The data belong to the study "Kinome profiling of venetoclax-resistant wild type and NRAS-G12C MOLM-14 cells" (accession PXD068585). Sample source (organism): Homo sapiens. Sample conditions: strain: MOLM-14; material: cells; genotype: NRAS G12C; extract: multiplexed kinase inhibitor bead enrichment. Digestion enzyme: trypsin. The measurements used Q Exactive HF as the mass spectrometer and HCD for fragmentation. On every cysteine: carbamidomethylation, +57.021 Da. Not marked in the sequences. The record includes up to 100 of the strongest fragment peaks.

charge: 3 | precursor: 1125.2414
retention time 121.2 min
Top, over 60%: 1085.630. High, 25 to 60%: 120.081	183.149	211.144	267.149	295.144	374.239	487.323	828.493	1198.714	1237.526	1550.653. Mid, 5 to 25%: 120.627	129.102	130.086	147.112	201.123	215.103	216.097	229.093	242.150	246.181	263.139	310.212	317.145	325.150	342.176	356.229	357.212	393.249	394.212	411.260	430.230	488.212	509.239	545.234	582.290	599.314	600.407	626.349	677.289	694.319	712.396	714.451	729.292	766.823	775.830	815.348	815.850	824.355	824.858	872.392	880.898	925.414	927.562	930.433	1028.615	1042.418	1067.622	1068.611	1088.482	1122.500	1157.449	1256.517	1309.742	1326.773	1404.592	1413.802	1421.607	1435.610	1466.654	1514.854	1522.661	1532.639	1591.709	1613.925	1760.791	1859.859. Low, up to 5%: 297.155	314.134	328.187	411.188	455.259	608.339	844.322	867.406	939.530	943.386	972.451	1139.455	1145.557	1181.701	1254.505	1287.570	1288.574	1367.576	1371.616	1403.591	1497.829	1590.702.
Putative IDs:
#1 FFVDGQW[+3.9949]THDPSEPIVTSQLGTVNNIIQVK: highly likely, 85%
Modified residues: oxidation to kynurenine on W7; Elemental formula: C152H233N39O48; Precursor error: +1.0 ppm; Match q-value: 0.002; Precursor neutral mass: 3372.702 Da; Order taken from the database: G5-Q6, W7-H9, P11-S12
Interpreted peaks: 1085.630 y10, 1550.653 b13, 295.144 b2, 1198.714 y11, 828.493 y7, 183.149 int. PI-CO, 1237.526 b10, 267.149 a2, 487.323 y4, 211.144 int. PI, 120.081 immonium F, 374.239 y3, 824.858 b14^2 13C, 824.355 b14^2, 310.212 int. PIV, 246.181 y2, 1514.854 y14, 1028.615 y9, 147.112 y1, 1413.802 y13, 927.562 y8, 1760.791 b15, 1859.859 b16, 880.898 b15^2, 357.212 y3-NH3, 1532.639 b13-H2O, 130.086 y1-NH3, 356.229 y3-H2O, 216.097 int. SQ, 411.260 int. PIVT, 1326.773 y12, 775.830 b13^2, 342.176 int. NNI, 242.150 int. QL, 930.433 b16^2, 714.451 y6, 201.123 int. VT, 1309.742 y12-NH3, 1067.622 y10-H2O, 394.212 b3, 766.823 b13-H2O^2, 815.850 b14-NH3^2, 129.102 y1-H2O, 509.239 b4, 600.407 y5, 1613.925 y15, 1522.661 a13, 626.349 int. PIVTSQ, 1421.607 b12, 229.093 int. NN, 317.145 int. TSQ, 215.103 int. VD, 677.289 b6-NH3, 815.348 b14-H2O^2, 1068.611 y10-NH3, 1122.500 b9, 694.319 b6, 1404.592 b12-NH3, 430.230 int. TSQL, 872.392 b15-NH3^2, 1403.591 b12-H2O, 1497.829 y14-NH3, 455.259 int. NNII, 972.451 b17-NH3^2, 314.134 int. PSE, 411.188 int. PSEP